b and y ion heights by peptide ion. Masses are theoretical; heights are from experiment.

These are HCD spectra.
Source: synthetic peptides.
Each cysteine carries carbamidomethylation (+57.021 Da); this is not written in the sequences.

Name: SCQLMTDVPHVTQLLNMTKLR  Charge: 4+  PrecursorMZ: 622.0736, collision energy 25
622.6804, 999 "y16+++"
666.3605, 751 "y17+++"
775.9454, 499 "y13++"
248.0699, 497 "b2"
704.0552, 412 "y18+++"
376.1285, 283 "b3"
933.5169, 279 "y16++"
746.7414, 250 "y19+++"
489.2126, 204 "b4"
550.6555, 160 "y14+++"
517.6327, 160 "y13+++"
999.0372, 157 "y17++"
882.9931, 136 "y15++"
762.4291, 127 "y6"
588.9978, 90 "y15+++"
648.3862, 75 "y5"
620.2531, 64 "b5"
175.1190, 50 "y1"
727.4190, 47 "y12++"
517.3456, 47 "y4"
485.2818, 44 "y12+++"
416.2980, 36 "y3"

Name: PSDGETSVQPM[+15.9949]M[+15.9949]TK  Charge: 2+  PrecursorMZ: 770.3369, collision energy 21
639.2841, 999 "y5"
901.3898, 543 "b9"
767.3427, 365 "y6"
486.1831, 345 "b5"
1054.4907, 295 "y9"
773.3312, 228 "b8"
953.4431, 171 "y8"
587.2308, 167 "b6"
300.1190, 126 "b3"
395.1959, 80 "y3"
248.1605, 79 "y2"
185.0921, 76 "b2"
674.2628, 66 "b7"
678.2945, 60 "y12++"
866.4110, 58 "y7"
721.8105, 55 "y13++"
147.1128, 41 "y1"

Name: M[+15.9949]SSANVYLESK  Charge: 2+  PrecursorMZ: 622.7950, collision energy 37
234.1448, 999 "y2"
639.3348, 874 "y5"
235.0747, 662 "b2"
476.2715, 639 "y4"
363.1874, 423 "y3"
852.4462, 334 "y7"
738.4033, 249 "y6"
1010.5153, 219 "y9"
923.4833, 215 "y8"
147.1128, 203 "y1"
1097.5474, 106 "y10"
322.1067, 90 "b3"
606.2552, 77 "b6"
507.1868, 42 "b5"
393.1439, 34 "b4"
769.3185, 12 "b7"

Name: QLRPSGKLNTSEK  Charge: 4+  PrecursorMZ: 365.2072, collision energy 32
147.1128, 999 "y1"
363.1874, 830 "y3"
578.2780, 703 "y5"
691.3621, 702 "y6"
639.3573, 630 "b6"
464.2351, 613 "y4"
276.1554, 366 "y2"
410.2322, 312 "y7++"
482.2589, 311 "y9++"
819.4570, 189 "y7"
438.7429, 167 "y8++"
406.2263, 166 "y11+++"
530.7853, 163 "y10++"
443.9210, 130 "y12+++"
354.1926, 87 "y10+++"
437.9054, 69 "b12+++"
876.4785, 57 "y8"
242.1499, 45 "b2"
963.5106, 41 "y9"
497.7932, 34 "b9++"
440.7718, 32 "b8++"

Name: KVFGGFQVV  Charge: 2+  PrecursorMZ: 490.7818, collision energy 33
764.4090, 999 "b7"
636.3504, 738 "b6"
118.0863, 605 "y1"
489.2820, 467 "b5"
217.1547, 389 "y2"
863.4774, 208 "b8"
375.2391, 121 "b3"
228.1707, 73 "b2"
318.6788, 58 "b6++"

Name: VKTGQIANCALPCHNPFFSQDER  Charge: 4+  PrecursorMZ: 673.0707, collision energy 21
767.3306, 999 "y12++"
781.3475, 242 "y6"
823.8726, 207 "y13++"
634.2791, 176 "y5"
859.3912, 159 "y14++"
578.8108, 155 "b11++"
832.9034, 146 "b15++"
522.2687, 125 "b10++"
954.9640, 109 "b17++"
555.6047, 103 "b15+++"
486.7502, 98 "b9++"
996.4280, 76 "y16++"
1043.5303, 66 "b10"
511.8895, 64 "y12+++"
636.9785, 63 "b17+++"
939.4065, 57 "y15++"
1156.6143, 56 "b11"
304.1616, 55 "y2"
698.4196, 55 "b7"
1028.4982, 49 "b18++"
228.1707, 48 "b2"
821.3707, 42 "y21+++"
547.2471, 41 "y4"
664.6211, 40 "y16+++"
513.2380, 38 "y8++"
391.1774, 36 "y6++"
549.5842, 35 "y13+++"
1025.4686, 34 "y8"
419.1885, 26 "y3"
627.3824, 24 "b6"
317.6432, 23 "y5++"
587.9556, 22 "b16+++"
406.7349, 15 "b8++"